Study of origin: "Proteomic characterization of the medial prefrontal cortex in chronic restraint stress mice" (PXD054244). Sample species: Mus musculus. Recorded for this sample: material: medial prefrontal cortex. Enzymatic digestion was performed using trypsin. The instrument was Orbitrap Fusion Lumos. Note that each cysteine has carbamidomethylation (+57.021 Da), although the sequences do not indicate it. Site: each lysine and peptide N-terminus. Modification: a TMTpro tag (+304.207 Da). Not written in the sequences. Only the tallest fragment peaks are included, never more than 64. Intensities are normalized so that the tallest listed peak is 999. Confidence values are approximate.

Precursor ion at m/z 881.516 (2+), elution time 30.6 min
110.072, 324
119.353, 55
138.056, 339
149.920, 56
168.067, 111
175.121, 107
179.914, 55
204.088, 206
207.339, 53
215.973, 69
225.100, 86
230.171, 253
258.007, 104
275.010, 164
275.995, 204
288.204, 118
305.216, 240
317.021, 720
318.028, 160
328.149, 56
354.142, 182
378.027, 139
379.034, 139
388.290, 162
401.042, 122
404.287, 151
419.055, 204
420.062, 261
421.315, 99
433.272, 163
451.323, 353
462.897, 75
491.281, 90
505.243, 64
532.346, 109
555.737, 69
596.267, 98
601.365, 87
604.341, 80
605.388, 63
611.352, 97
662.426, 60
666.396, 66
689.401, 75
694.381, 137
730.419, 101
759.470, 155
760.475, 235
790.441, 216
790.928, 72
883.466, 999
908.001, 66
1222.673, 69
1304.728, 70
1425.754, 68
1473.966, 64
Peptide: QVCPLTPGPGK (probable)
PTMs: only the fixed ones
Monoisotopic mass: 1761.0104 Da
Explained intensity: 13%
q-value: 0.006
Source protein: Phospholipid transfer protein C2CD2L (C2cd2l, Q80X80)
Taxon: Mus musculus
Labelled peaks:
  451.323 y1 +K
  605.388 y3 +PG
  662.426 y4 +G
  759.470 y5 +P
  433.272 b1 +Q
  532.346 b2 +V
  305.216 tag ion